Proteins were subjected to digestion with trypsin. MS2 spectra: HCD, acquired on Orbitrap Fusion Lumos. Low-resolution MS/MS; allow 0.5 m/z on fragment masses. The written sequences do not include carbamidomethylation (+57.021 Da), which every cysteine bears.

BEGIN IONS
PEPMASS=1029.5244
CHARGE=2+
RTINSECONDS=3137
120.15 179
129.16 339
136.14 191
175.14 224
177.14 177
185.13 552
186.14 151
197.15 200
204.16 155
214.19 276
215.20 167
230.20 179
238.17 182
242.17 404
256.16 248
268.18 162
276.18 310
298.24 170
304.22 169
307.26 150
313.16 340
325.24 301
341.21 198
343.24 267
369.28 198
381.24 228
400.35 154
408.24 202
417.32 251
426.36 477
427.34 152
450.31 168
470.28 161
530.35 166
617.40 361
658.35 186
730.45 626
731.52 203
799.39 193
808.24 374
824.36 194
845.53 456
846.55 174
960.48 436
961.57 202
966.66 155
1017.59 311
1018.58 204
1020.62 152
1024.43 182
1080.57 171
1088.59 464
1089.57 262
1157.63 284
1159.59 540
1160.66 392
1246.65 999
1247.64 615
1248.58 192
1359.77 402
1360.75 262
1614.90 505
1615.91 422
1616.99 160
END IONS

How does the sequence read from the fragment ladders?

The precursor ion (m/z 1029.5244, charge 2+) has a neutral mass of 2057.034 Da.

Starting from water plus a proton (19.018), the y series reads from the C-terminus:
y1 175.14: +156.12 = R
y3 417.32: +242.18 = tentatively E + L/I, or K/Q + N, order unknown
y4 530.35: +113.03 = L/I
y5 617.40: +87.05 = S
y6 730.45: +113.05 = L/I
y7 845.53: +115.08 = D
y8 960.48: +114.95 = D
y9 1088.59: +128.11 = K/Q
y10 1159.59: +71.00 = A
y11 1246.65: +87.06 = S
y12 1359.77: +113.12 = L/I
y? 1614.90: +255.13 = tentatively R + V, order unknown
Whole peptide (MH+) minus the last y ion: 443.14 = a stretch that the mass alone does not identify

b series | from N-terminus | start H+ (1.007):
b? 129.16: +128.15 = tentatively K/Q, or A + G, order unknown
b? 242.17: +113.01 = L/I
b? 343.24: +101.07 = T

Given the precursor mass, the b ion at 343.24 and the y ion at 1614.90 break bonds that are 100.91 apart: T

Combined: [128.15 Da]LTT[255.13 Da]LSA(K/Q)DDLSL[242.18 Da]R. These steps give only the mass of each gap. Mass does not tell L from I, so L stands for either.

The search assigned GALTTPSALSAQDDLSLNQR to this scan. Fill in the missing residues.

Gap 128.15 -> GA (128.059)
Gap 255.13 -> PSA (255.122)
Gap 242.18 -> NQ (242.102)
Calculated mass 2057.039 Da; observed 2057.034 Da.

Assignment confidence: secure, 99%
Fragment matches:
* 175.14 = y1 +R
* 417.32 = y3 +NQ
* 530.35 = y4 +L
* 617.40 = y5 +S
* 730.45 = y6 +L
* 845.53 = y7 +D
* 960.48 = y8 +D
* 1088.59 = y9 +Q
* 1159.59 = y10 +A
* 1246.65 = y11 +S
* 1359.77 = y12 +L
* 1614.90 = y15 +PSA
* 808.24 = y15²⁺
* 129.16 = b2 +GA
* 242.17 = b3 +L
* 343.24 = b4 +T
* 325.24 = b4-H2O
* 426.36 = b5-H2O
* 1080.57 = b12-H2O
* 214.19 = a3
* 1020.62 = p-H2O²⁺
* 427.34 = b5-H2O iso1
* 731.52 = y6 iso1
* 846.55 = y7 iso1
* 961.57 = y8 iso1
* 1089.57 = y9 iso1
* 1160.66 = y10 iso1
* 1247.64 = y11 iso1
* 1360.75 = y12 iso1
* 1615.91 = y15 iso1